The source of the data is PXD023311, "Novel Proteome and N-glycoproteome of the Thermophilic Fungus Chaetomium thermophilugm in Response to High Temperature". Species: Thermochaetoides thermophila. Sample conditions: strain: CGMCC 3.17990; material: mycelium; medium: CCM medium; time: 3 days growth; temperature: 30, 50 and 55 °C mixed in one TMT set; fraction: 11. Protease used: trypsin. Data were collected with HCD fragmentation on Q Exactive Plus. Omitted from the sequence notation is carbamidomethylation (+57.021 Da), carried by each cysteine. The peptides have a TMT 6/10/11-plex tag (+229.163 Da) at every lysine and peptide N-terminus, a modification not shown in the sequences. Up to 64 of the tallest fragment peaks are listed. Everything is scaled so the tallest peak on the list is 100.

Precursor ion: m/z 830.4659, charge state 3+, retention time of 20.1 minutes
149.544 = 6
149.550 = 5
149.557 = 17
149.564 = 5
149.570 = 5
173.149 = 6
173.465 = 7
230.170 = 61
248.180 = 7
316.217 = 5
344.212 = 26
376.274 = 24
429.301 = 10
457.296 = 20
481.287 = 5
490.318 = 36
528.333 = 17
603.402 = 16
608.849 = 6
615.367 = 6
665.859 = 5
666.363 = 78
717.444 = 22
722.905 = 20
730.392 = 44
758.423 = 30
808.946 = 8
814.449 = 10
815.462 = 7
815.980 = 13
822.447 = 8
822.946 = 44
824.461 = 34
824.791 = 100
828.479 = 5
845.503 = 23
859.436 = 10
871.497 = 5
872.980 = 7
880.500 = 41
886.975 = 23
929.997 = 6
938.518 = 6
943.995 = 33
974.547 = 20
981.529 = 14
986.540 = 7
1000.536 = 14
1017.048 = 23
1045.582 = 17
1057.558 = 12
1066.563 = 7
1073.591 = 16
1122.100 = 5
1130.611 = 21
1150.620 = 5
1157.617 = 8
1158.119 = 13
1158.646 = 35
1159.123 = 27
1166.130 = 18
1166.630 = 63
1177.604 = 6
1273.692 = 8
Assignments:
| m/z | ion |
|---|---|
| 376.274 | y1 |
| 490.318 | y2 |
| 603.402 | y3 |
| 717.444 | y4 |
| 845.503 | y5 |
| 974.547 | y6 |
| 1045.582 | y7 |
| 1273.692 | y9 |
| 815.980 | y10++ |
| 880.500 | y11++ |
| 981.529 | y13++ |
| 1017.048 | y14++ |
| 1073.591 | y15++ |
| 344.212 | b1 |
| 457.296 | b2 |
| 528.333 | b3 |
| 615.367 | b4 |
| 730.392 | b5 |
| 859.436 | b6 |
| 608.849 | b7++ |
| 666.363 | b8++ |
| 722.905 | b9++ |
| 758.423 | b10++ |
| 822.946 | b11++ |
| 886.975 | b12++ |
| 943.995 | b13++ |
| 1000.536 | b14++ |
| 1057.558 | b15++ |
| 828.479 | y5-NH3 |
| 871.497 | y11-H2O++ |
| 316.217 | a1 |
| 429.301 | a2 |
| 824.461 | prec-H2O+++ |
| 824.791 | prec-NH3+++ |
| 230.170 | whole tag |
Possible sequences:
#1 NLASDEKDLAEQNINK | confident, 99%
Chemical formula: C98[13C]12H184N25[15N]3O36 | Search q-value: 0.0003 | From protein: Putative bifunctional purine biosynthesis protein (CTHT_0057880, G0SCN7) | Position in protein: 80-95 | Organism: Chaetomium thermophilum